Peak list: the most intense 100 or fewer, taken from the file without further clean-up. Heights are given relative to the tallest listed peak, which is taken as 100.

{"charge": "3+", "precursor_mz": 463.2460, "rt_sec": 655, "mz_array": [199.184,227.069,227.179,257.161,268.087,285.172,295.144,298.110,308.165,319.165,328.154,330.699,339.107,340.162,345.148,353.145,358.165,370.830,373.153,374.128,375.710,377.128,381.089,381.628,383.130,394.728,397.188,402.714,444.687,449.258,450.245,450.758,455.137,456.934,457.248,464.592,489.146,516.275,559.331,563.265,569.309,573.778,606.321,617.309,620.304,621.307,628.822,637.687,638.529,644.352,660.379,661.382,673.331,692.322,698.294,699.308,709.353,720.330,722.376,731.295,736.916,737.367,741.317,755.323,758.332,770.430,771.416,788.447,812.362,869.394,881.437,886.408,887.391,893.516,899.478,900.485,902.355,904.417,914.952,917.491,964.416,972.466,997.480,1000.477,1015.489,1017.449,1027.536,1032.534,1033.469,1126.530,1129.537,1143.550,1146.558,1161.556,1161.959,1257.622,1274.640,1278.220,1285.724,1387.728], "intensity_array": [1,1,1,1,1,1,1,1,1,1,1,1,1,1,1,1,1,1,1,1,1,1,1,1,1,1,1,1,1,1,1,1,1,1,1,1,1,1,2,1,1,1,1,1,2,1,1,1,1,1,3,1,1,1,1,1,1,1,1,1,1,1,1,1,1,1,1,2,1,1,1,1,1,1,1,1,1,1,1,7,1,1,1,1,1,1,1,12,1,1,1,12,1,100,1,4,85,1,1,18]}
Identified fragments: 559.331 y4, 660.379 y5 +T, 330.699 y5++, 788.447 y6 +Q, 394.728 y6++, 917.491 y7 +E, 1032.534 y8 +D, 1161.556 y9 +E, 1274.640 y10 +L, 227.179 b2 +IL, 257.161 y2-H2O, 770.430 y6-H2O, 771.416 y6-NH3, 899.478 y7-H2O, 450.245 y7-H2O++, 1015.489 y8-NH3, 1143.550 y9-H2O, 1257.622 y10-NH3, 628.822 y10-H2O++, 812.362 b7-NH3, 199.184 a2, 457.248 precursor-H2O+++, 1387.728 precursor, 285.172 int. QR, 358.165 int. LED, 374.128 int. EDE, 661.382 y5 iso1, 900.485 y7-H2O iso1
First choice: ILEDEQTQRQK
ID confidence: 99%
Mods: none; Calculated mass: 1386.7103 Da; Precursor error: +4.2 ppm; Matched intensity: 90%; Backbone bonds with an ion: 7 of 10; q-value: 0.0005; From protein: Ribosome-binding protein 1 (RRBP1, Q9P2E9); Protein positions: 1300-1310; Species: Homo sapiens; Measured neutral mass: 1386.716 Da

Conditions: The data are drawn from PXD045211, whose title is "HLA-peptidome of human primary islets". The sample originates from Homo sapiens. Experimental condition: material: pancreatic islets; clinical group: non-diabetic donor; treatment: none (untreated); extract: HLA class I-bound peptides (W6/32 immunoprecipitation). Sample preparation did not include digestion with a protease. The mass spectrometer used for acquisition was timsTOF SCP.